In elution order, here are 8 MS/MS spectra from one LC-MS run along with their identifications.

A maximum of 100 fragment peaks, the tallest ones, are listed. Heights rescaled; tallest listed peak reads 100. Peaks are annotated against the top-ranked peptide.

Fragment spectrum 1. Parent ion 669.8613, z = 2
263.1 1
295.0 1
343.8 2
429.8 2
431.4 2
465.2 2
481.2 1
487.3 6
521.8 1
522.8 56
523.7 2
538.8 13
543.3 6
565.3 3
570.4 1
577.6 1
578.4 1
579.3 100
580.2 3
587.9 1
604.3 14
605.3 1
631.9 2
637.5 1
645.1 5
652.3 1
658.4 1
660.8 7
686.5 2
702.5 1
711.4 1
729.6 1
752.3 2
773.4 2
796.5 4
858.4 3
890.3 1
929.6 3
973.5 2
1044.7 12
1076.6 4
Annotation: y(7) at 796.5; b(3) +(+229.16)-EAL at 543.3; b(6) +PAF at 858.4; b(8) +DA at 1044.7; prec-H2O^2+ at 660.8
Best hit: (+229.16)-EALPAFDAIY - 90%
Formula: C61[13C]4H96N11[15N]O18; Source protein: Uncharacterized protein (PAPYR_829, A0ABQ8UW42)

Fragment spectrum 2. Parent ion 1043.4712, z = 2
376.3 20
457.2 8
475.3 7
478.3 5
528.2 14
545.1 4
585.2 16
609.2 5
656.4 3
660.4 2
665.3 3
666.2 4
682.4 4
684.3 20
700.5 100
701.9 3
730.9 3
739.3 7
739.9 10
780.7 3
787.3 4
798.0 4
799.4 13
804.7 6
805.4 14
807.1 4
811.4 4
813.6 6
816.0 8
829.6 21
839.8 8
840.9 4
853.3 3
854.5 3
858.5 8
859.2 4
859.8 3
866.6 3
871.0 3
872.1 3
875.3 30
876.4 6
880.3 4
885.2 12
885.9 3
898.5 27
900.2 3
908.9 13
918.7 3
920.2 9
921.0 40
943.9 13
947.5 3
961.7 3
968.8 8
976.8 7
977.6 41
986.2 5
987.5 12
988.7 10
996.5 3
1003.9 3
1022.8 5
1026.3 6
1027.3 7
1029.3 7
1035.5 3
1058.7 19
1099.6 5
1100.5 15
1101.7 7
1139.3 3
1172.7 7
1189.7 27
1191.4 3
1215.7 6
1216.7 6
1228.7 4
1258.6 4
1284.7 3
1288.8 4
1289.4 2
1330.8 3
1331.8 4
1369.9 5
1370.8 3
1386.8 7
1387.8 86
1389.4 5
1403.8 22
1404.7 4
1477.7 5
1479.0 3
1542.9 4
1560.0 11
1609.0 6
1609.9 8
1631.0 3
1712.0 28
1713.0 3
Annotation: y(4) at 478.3; y(5) +M at 609.2; y(9) at 1099.6; b(5) at 787.3; b(6) +A at 858.5; b(7) +E at 987.5; b(8) +L at 1100.5; b(9) +D at 1215.7; b(10) +D at 1330.8; b(11) +F at 1477.7; y(7)-H2O at 853.3; b(8) iso1 at 1101.7
Best hit: (+229.16)-SVENQAELDDFMC(+57.02)ALD - 90%
Formula: C84[13C]4H137N20[15N]O33S2; Source protein: phosphopyruvate hydratase (PAPYR_1396, A0SNX4)

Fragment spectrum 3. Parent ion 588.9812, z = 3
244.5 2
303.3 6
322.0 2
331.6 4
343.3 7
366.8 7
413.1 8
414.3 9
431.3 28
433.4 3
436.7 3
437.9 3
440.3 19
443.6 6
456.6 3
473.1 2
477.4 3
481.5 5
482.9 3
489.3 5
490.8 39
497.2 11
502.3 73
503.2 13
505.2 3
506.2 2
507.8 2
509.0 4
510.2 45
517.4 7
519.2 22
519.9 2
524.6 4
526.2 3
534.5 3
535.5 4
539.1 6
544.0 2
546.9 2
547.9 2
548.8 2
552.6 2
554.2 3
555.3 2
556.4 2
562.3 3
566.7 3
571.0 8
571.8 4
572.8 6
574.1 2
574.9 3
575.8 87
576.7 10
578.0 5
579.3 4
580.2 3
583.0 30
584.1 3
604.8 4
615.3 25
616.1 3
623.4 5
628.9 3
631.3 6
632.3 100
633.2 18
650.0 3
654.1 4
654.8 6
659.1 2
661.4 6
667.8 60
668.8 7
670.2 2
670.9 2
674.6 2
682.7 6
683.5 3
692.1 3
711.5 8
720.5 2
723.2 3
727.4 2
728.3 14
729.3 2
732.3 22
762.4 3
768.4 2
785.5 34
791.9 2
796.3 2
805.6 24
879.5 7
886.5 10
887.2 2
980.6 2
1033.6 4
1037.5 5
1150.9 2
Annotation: y(2) +FH at 303.3; y(3) +Q at 431.3; y(4) +A at 502.3; y(5) +L at 615.3; y(6) +L at 728.3; y(7) +G at 785.5; y(8) +T at 886.5; y(9) +F at 1033.6; b(3) +(+229.16)-GAM at 489.3; b(5) +TA at 661.4; b(7) +AF at 879.5; b(7)^2+ at 440.3; b(8) +T at 980.6; b(8)^2+ at 490.8; b(9) +G at 1037.5; b(9)^2+ at 519.2; b(10)^2+ +L at 575.8; b(11)^2+ +L at 632.3; b(12)^2+ +A at 667.8; b(14)^2+ +QF at 805.6; y(3)-H2O at 413.1; y(3)-NH3 at 414.3; y(6)-NH3 at 711.5; b(9)-H2O^2+ at 510.2; b(6) or b(13)^2+ at 732.3; prec-H2O^3+ at 583.0; y(4) iso1 at 503.2; y(6) iso1 at 729.3
Best hit: (+229.16)-GAMTAAFTGLLAQFH - 99%
Formula: C78[13C]4H126N19[15N]O21S; Source protein: Uncharacterized protein (PAPYR_6440, A0ABQ8UF94)

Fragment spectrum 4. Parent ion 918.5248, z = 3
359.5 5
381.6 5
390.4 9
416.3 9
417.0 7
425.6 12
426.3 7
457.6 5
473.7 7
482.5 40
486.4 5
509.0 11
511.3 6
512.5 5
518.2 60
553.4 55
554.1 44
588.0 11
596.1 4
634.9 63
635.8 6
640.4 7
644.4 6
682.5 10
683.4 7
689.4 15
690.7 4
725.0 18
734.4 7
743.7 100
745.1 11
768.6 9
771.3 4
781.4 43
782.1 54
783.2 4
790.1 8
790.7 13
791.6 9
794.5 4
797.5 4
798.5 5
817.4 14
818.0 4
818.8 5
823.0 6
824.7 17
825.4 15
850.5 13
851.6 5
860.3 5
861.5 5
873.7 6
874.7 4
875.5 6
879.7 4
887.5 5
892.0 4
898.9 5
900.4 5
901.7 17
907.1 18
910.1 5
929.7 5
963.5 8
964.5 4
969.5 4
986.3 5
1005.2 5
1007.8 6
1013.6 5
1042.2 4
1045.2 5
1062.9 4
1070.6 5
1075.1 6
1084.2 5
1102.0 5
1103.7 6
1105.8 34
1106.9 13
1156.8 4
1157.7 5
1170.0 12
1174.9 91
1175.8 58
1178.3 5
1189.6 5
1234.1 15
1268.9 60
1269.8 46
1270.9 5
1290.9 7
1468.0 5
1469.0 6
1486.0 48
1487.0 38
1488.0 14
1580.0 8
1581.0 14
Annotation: y(3) +ALR at 359.5; y(4) +G at 416.3; y(7) +TAT at 689.4; y(8) +Q at 817.4; y(11) +PFL at 1174.9; y(11)^2+ at 588.0; y(14) +PTL at 1486.0; y(14)^2+ at 743.7; b(5) at 682.5; b(6)^2+ +P at 390.4; b(7) +A at 850.5; b(8) +L at 963.5; b(8)^2+ at 482.5; b(9)^2+ +A at 518.2; b(10) +A at 1105.8; b(10)^2+ at 553.4; b(11) +Y at 1268.9; b(14) +PTL at 1580.0; b(14)^2+ at 790.7; b(23)^2+ at 1234.1; y(11)-H2O at 1156.8; b(13)-H2O^2+ at 725.0; b(21)^2+ or y(23)-H2O^2+ at 1170.0; b(7) iso1 at 851.6; b(8) iso1 at 964.5; b(10) iso1 at 1106.9; y(11) iso1 at 1175.8; b(11) iso1 at 1269.8; y(14) iso1 at 1487.0
Best hit: (+229.16)-PAINGPALAAYPTLPFLQTATGALR - 99%
Formula: C125[13C]4H206N31[15N]O34; Source protein: E3 ubiquitin-protein ligase (PAPYR_5721, A0ABQ8UMF3)

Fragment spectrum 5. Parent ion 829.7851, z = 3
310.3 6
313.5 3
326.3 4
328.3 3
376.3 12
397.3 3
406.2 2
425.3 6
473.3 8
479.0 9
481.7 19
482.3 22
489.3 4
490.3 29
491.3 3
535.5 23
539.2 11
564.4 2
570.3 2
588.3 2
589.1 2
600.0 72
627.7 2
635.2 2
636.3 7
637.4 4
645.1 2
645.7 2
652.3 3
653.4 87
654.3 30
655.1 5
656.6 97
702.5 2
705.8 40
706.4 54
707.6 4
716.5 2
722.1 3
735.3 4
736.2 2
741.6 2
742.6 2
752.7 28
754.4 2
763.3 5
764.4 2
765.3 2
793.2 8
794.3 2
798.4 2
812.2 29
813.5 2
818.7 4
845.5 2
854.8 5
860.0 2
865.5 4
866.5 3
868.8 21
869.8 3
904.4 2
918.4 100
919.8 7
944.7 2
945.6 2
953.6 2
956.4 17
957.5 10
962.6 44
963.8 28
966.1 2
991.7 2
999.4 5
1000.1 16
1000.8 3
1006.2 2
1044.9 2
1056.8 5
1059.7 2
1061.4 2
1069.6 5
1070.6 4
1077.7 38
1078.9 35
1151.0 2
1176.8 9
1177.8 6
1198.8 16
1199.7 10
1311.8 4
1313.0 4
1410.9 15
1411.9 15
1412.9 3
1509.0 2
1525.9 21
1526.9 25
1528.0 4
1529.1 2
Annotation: y(1) +K(+229.16) at 376.3; y(2) +N at 490.3; y(3) +Y at 653.4; y(4) +V at 752.7; y(6) +PL at 962.6; y(7) +D at 1077.7; y(8) +V at 1176.8; y(8)^2+ at 589.1; y(9)^2+ +L at 645.7; b(6) at 956.4; b(6)^2+ at 479.0; b(7) +L at 1069.6; b(7)^2+ at 535.5; b(8) +E at 1198.8; b(8)^2+ at 600.0; b(9) +L at 1311.8; b(9)^2+ at 656.6; b(10) +V at 1410.9; b(10)^2+ at 705.8; b(11) +D at 1525.9; b(12)^2+ +P at 812.2; b(13)^2+ +L at 868.8; b(14)^2+ +V at 918.4; y(7)-H2O at 1059.7; y(2) iso1 at 491.3; y(3) iso1 at 654.3; b(6) iso1 at 957.5; b(7) iso1 at 1070.6; y(8) iso1 at 1177.8; b(8) iso1 at 1199.7; b(9) iso1 at 1313.0; b(10) iso1 at 1411.9; b(11) iso1 at 1526.9
Best hit: (+229.16)-QGFC(+57.02)AYLELVDPLVYNK(+229.16) - 99%
Formula: C110[13C]8H181N23[15N]2O31S; Source protein: Phosphoglucomutase (PAPYR_2084, A0ABQ8UQT0)

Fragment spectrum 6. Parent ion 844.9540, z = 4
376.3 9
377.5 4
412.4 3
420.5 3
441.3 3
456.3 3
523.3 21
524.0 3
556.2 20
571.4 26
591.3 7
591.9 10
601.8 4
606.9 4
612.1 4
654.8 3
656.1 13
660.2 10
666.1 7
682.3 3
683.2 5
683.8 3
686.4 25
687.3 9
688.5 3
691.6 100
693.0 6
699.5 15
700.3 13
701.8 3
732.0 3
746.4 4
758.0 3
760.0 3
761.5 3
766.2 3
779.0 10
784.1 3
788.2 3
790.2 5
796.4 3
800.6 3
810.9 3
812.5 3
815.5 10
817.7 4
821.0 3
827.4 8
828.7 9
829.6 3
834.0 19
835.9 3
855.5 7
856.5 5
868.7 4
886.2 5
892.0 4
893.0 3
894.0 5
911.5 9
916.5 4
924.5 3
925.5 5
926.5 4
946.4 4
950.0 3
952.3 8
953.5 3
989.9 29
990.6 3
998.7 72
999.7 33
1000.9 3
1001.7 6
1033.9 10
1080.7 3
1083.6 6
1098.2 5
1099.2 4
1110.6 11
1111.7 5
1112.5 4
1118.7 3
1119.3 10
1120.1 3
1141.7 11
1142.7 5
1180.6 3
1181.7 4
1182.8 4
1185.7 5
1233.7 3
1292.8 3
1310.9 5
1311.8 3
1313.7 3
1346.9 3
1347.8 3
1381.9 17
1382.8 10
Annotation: y(1) +K(+229.16) at 376.3; y(2) +F at 523.3; y(3) +Y at 686.4; y(4) +E at 815.5; y(5) +T at 916.5; y(8) +PGA at 1141.7; y(8)^2+ at 571.4; y(15)^2+ at 950.0; y(16)^2+ +P at 998.7; y(17)^2+ +A at 1033.9; y(18)^2+ +Q at 1098.2; b(7) at 925.5; b(9)^2+ +WA at 591.9; b(10)^2+ +Q at 656.1; b(11) +A at 1381.9; b(11)^2+ at 691.6; b(15)^2+ at 911.5; y(3) iso1 at 687.3; y(8) iso1 at 1142.7; b(11) iso1 at 1382.8
Best hit: (+229.16)-Q(+0.98)IEVPAGWAQAPLETPVFAPGATEYFK(+229.16) - 90%
Formula: C154[13C]8H240N32[15N]2O44; Source protein: Pyruvate:ferredoxin oxidoreductase (PAPYR_12211, A0ABQ8U3W5)

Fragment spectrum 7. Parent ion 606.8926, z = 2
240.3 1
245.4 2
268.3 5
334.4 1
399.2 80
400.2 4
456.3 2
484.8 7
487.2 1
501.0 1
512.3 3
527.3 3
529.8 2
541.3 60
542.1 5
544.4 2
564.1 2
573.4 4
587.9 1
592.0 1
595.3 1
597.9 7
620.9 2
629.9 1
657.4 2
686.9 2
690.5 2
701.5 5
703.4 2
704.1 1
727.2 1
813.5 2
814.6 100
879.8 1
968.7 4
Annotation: y(4) at 399.2; y(5) +L at 512.3; y(8) +STL at 813.5; b(5) at 701.5; b(6) +L at 814.6; b(8) +PG at 968.7; prec-H2O^2+ at 597.9
Best hit: (+229.16)-AVSTLLPGLL - 99%
Formula: C54[13C]4H102N11[15N]O15; Source protein: DNA polymerase phi (PAPYR_5822, A0ABQ8UJM9)

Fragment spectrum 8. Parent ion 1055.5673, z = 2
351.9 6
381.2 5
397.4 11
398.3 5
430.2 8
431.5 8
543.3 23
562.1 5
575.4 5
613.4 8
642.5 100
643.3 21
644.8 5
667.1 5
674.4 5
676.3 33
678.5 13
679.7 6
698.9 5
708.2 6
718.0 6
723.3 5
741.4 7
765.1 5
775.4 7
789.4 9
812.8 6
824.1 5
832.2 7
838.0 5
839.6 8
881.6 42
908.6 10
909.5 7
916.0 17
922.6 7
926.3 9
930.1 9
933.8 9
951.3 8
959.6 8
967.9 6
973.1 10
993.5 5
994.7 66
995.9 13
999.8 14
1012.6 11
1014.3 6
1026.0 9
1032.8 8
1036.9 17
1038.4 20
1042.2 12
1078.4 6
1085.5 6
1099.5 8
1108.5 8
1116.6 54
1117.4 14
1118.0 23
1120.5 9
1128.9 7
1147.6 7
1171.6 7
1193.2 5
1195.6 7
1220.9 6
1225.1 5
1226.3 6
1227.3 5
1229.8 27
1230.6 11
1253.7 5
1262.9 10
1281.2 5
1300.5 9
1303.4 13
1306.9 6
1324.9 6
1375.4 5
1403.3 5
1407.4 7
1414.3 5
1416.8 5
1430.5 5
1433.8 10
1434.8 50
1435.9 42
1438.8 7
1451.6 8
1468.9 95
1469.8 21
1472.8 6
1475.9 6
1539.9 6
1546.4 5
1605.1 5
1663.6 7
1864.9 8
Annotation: y(6) at 676.3; y(7) +L at 789.4; y(10) +PDD at 1116.6; y(11) +L at 1229.8; y(14) +PAA at 1468.9; b(2) +(+229.16)-AE at 430.2; b(3) +L at 543.3; b(4) +V at 642.5; b(7) +PAA at 881.6; b(8) +L at 994.7; b(12) at 1434.8; y(10)-NH3 at 1099.5; b(12)-H2O at 1416.8; b(4) iso1 at 643.3; y(10) iso1 at 1117.4; b(12) iso1 at 1435.9; y(14) iso1 at 1469.8
Best hit: (+229.16)-AELVPAALPDDLPADINF - 90%
Formula: C94[13C]4H153N20[15N]O30; Source protein: FYR N-terminal domain-containing protein (PAPYR_10610, A0ABQ8U5L4)

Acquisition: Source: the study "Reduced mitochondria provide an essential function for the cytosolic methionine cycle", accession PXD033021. Organism: Paratrimastix pyriformis. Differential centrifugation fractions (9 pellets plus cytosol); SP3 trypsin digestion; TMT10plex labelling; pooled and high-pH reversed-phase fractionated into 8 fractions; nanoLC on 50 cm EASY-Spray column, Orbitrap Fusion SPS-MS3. The sample: material: cells; tmt channels: differential centrifugation subcellular fractions (LOPIT). Cleaved with trypsin. Instrument used: Orbitrap Fusion. Fragmentation used: CID. Fragment m/z values are accurate only to about 0.5.